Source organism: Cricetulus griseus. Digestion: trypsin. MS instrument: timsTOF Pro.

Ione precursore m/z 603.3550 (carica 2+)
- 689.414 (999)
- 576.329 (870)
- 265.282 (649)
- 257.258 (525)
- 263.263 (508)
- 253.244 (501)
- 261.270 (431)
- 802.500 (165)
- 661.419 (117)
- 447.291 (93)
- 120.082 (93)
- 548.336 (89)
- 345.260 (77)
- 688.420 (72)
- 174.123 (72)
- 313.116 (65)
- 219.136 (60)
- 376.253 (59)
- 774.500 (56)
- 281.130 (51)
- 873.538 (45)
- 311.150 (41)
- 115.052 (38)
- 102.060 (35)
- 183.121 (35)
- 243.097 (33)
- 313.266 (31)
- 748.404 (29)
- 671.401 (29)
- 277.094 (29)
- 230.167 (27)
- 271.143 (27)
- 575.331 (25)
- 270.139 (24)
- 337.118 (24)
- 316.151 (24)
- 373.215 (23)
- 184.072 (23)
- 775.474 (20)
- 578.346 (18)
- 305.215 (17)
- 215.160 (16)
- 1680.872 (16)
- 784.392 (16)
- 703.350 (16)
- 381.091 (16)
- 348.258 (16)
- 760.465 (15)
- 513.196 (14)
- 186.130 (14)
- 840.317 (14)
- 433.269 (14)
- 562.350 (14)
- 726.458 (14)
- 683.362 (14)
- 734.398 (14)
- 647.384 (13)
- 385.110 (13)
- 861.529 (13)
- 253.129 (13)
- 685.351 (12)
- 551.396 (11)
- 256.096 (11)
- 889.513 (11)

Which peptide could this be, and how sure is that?
- (tmtpro)-AAELIANSL (0.99)

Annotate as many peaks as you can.
mz,ion
219.136,y2 +SL
376.253,b1 +(tmtpro)-A
447.291,b2 +A
576.329,b3 +E
689.414,b4 +L
802.500,b5 +I
873.538,b6 +A
316.151,y3-17
671.401,b4-18
348.258,a1
548.336,a3
661.419,a4
305.215,whole tag

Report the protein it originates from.
Prohibitin (H671_21556, A0A061HV94), residues 178 to 186; the same sequence is also encoded elsewhere (other genes: 2).

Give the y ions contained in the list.
y2.

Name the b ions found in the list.
b1, b2, b3, b4, b5 and b6.